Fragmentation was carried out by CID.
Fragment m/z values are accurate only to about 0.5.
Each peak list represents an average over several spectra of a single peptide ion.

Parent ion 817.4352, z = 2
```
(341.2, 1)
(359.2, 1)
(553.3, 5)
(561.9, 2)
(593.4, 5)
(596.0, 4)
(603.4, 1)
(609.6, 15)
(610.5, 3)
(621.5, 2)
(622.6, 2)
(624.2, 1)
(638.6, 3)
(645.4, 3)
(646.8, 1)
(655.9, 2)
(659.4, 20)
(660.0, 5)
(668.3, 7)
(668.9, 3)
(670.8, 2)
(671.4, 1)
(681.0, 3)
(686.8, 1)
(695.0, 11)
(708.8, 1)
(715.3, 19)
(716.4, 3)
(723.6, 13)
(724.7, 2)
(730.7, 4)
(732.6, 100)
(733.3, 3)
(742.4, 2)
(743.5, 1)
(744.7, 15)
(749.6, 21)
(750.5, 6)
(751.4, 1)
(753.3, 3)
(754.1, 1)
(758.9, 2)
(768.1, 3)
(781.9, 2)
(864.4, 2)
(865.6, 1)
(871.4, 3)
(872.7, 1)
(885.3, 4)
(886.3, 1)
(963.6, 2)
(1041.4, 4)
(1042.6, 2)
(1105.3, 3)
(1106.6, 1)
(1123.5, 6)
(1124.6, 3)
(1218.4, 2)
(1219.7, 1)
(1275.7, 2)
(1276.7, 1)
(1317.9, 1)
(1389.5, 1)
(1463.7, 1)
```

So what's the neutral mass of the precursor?
1632.856 Da, i.e. (m/z − 1.00728) × 2.

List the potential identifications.
VAPGWC(+57.02)VDRPHLVK 0.99

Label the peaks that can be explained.
- 359.2: y3+
- 553.3: y9-H2O++
- 593.4: y5+
- 695.0: b12++
- 723.6: y12-H2O++
- 732.6: y12++
- 744.7: b13++
- 749.6: y6+
- 750.5: y6+ iso1
- 753.3: b7-NH3+
- 758.9: y13-H2O++
- 864.4: y7+
- 865.6: y7+ iso1
- 885.3: b8+
- 886.3: b8+ iso1
- 1041.4: b9+
- 1042.6: b9+ iso1
- 1123.5: y9+
- 1124.6: y9+ iso1
- 1275.7: b11+
- 1276.7: b11+ iso1

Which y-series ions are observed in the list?
y3, y5, y6, y7, y9 and y12.

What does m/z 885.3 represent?
You are looking at b8+ at m/z 885.3, which corresponds to the first 8 residues (VAPGWCVD), charge 1+.

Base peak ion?
The ion y12++ accounts for m/z 732.6: the last 12 residues (PGWCVDRPHLVK), charge 2+.